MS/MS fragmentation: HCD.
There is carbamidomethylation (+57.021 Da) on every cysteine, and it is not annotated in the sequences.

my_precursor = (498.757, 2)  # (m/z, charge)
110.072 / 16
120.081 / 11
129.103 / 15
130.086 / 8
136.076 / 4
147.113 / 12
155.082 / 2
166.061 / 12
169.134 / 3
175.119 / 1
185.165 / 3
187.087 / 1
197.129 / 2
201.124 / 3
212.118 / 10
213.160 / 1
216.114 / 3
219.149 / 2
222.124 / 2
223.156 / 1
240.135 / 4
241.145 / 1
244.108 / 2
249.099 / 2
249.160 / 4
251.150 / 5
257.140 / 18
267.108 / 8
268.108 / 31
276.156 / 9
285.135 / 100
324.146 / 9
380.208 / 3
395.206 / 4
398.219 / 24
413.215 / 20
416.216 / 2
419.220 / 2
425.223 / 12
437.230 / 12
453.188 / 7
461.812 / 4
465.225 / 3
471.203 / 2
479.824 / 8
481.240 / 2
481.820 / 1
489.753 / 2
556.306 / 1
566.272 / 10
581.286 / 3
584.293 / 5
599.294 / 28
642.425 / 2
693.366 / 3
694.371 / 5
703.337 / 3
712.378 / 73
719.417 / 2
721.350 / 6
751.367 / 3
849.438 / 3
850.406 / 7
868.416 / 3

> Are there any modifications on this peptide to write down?
No modification to report.

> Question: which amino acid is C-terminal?
Lysine, i.e. K.

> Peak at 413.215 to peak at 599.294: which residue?
The gap equals 186.079 and corresponds to tryptophan (W), which has a residue mass of 186.079.

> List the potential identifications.
FHLWHEK (99%)

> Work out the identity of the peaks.
110.07 = immonium H; 120.08 = immonium F; 129.10 = y1-H2O; 130.09 = y1-NH3; 147.11 = y1; 223.16 = int. HL-CO; 249.10 = int. HE-H2O; 251.15 = int. HL; 257.14 = a2; 267.11 = int. HE; 276.16 = y2; 285.14 = b2; 324.15 = int. WH; 380.21 = b3-H2O; 395.21 = y3-H2O; 398.22 = b3; 413.22 = y3; 416.22 = y6-H2O^2; 425.22 = y6^2; 437.23 = int. HLW; 453.19 = int. WHE; 489.75 = precursor-H2O^2; 556.31 = a4; 566.27 = int. LWHE; 581.29 = y4-H2O; 584.29 = b4; 599.29 = y4; 694.37 = y5-H2O; 712.38 = y5; 849.44 = y6; 850.41 = b6

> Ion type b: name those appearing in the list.
b2, b3, b4 and b6.

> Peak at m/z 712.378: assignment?
Ion y5 is the peak at m/z 712.378: the last 5 residues (LWHEK), charge 1+.